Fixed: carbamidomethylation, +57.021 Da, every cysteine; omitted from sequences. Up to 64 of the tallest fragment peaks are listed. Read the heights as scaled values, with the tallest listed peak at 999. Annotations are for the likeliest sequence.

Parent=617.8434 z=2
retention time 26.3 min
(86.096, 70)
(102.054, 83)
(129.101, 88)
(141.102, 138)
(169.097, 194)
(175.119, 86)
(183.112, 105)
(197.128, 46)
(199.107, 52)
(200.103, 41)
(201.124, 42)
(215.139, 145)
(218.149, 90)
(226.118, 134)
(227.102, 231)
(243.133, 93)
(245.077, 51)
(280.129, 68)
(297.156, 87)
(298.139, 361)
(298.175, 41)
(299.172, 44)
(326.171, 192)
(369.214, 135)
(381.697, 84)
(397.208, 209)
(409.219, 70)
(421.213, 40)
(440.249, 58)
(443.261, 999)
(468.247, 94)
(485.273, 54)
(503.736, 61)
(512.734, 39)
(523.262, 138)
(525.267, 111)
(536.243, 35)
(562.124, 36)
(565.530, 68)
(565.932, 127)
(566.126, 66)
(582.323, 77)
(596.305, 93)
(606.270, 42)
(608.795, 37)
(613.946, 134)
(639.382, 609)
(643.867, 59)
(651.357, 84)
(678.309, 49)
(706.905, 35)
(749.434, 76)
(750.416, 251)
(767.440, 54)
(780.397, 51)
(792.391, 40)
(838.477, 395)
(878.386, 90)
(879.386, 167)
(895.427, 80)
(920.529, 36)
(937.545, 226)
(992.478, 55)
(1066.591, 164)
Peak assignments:
* 218.149 = y2 +AK
* 443.261 = y4 +PQ
* 639.382 = y6 +PV
* 767.440 = y7 +Q
* 838.477 = y8 +A
* 937.545 = y9 +V
* 1066.591 = y10 +E
* 582.323 = y11^2 +P
* 169.097 = b2 +AP
* 298.139 = b3 +E
* 397.208 = b4 +V
* 468.247 = b5 +A
* 596.305 = b6 +Q
* 129.101 = y1-H2O
* 201.124 = y2-NH3
* 750.416 = y7-NH3
* 280.129 = b3-H2O
* 141.102 = a2
* 369.214 = a4
* 440.249 = a5
* 197.128 = int(PV)
* 199.107 = int(PE-CO)
* 200.103 = int(AQ)
* 226.118 = int(QP)
* 227.102 = int(PE)
* 297.156 = int(AQP)
* 299.172 = int(VAQ)
* 326.171 = int(PEV)
* 525.267 = int(PEVAQ)
* 102.054 = Imm-E
Best match: APEVAQPVPQAK
P(correct): 0.99
Elemental formula: C55H91N15O17
Calculated monoisotopic mass: 1233.6717 Da
Precursor error: +0.4 ppm
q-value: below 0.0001
Protein's organism: Toxoplasma gondii
Observed mass: 1233.672 Da
Residues the ladder does not order: P7-V8, P9-Q10, A11-K12

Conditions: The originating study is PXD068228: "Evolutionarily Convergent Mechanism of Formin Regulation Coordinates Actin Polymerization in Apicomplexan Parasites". The sample comes from Toxoplasma gondii ME49. The digest was prepared with trypsin. Run on Orbitrap Eclipse.